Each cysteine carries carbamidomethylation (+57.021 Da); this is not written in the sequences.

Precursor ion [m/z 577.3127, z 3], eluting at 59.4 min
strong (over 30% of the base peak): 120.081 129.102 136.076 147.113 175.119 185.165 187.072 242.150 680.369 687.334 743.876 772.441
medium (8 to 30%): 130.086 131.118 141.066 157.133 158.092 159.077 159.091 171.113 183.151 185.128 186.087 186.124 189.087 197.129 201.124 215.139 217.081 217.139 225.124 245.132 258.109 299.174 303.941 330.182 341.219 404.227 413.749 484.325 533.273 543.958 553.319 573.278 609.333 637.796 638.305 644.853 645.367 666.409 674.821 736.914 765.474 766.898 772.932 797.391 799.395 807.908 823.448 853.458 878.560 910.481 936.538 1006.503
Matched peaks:
136.076	immonium Y
158.092	y1-NH3
159.077	a2
175.119	y1
187.072	b2
258.109	b3
413.749	y7++
484.325	y4
609.333	y10++
644.853	y11++
680.369	y12++
736.914	y13++
772.441	y14++
Best hit: GEALAAYLDGREPVLR
Probability correct: 99%
Intensity explained: 25%
Bond coverage: 8 of 15
Organism: Mus musculus

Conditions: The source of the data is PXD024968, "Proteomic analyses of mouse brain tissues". The biological material was derived from Mus musculus. Protein digestion was performed with trypsin. Spectra were recorded on Q Exactive HF using HCD fragmentation.